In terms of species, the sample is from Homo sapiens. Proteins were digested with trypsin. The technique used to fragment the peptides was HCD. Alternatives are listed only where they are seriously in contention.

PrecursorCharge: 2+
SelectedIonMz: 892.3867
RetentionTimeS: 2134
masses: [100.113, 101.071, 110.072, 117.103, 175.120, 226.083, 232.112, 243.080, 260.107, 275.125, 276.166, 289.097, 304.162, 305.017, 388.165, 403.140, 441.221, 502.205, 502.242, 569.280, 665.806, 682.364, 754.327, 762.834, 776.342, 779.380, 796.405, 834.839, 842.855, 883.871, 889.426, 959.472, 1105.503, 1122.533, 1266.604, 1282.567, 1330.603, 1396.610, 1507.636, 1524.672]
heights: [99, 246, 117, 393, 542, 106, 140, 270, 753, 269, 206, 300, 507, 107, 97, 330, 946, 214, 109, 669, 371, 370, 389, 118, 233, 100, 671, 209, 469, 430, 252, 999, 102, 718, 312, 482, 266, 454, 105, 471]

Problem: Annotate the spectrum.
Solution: 175.120: y1 +R; 304.162: y2 +E; 441.221: y3 +H; 569.280: y4 +Q; 682.364: y5 +L; 796.405: y6 +N; 959.472: y7 +Y; 1122.533: y8 +Y; 1282.567: y9 +C(cam); 1396.610: y10 +N; 1524.672: y11 +Q; 762.834: y11(2+); 842.855: y12(2+) +C(cam); 260.107: b2 +VC(cam); 388.165: b3 +Q; 502.205: b4 +N; 779.380: y6-NH3; 1105.503: y8-NH3; 1507.636: y11-NH3; 754.327: y11-NH3(2+); 232.112: a2; 883.871: prec-NH3(2+); 289.097: C(cam)Q internal; 403.140: C(cam)QN internal; 101.071: imm Q; 110.072: imm H

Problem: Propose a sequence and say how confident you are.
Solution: VC(cam)QNC(cam)YYNLQHER [0.99]

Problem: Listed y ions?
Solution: y1, y2, y3, y4, y5, y6, y7, y8, y9, y10, y11 and y12.

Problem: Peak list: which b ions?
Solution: b2, b3 and b4.

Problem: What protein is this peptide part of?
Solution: WD repeat and FYVE domain-containing protein 3 (WDFY3, Q8IZQ1), residues 3505 to 3517.

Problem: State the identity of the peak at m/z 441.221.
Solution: That's y3 at m/z 441.221, in other words the last 3 residues (HER), charge 1+.